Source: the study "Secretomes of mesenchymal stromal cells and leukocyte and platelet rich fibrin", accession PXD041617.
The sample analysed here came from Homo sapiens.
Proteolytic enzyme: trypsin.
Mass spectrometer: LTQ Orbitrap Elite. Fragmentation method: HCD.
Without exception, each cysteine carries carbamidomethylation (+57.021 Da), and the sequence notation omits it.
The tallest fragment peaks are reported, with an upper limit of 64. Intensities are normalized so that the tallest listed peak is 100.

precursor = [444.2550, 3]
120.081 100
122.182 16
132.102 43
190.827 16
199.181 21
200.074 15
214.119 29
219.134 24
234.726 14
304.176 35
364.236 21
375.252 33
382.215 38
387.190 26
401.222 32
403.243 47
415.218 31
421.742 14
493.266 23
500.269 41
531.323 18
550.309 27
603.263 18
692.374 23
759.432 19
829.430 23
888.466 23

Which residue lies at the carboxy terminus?
Leucine or isoleucine, i.e. L/I.

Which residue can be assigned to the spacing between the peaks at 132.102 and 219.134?
The step is 87.032; serine (S) has residue mass 87.032 and matches it.

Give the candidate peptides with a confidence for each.
ILHVDNHIGISI [99%]

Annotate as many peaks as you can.
132.102 y(1) | 199.181 a(2) | 219.134 y(2) | 364.236 b(3) | 415.218 b(7)^2 | 500.269 b(9)^2 | 692.374 b(6) | 829.430 b(7)

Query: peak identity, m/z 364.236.
Ion b(3) is the peak at m/z 364.236: the first 3 residues (ILH), charge 1+.

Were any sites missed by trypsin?
No, none.

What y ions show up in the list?
y1 and y2.

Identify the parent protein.
Proteasome subunit alpha type-1 (PSMA1, P25786), residues 63 to 74.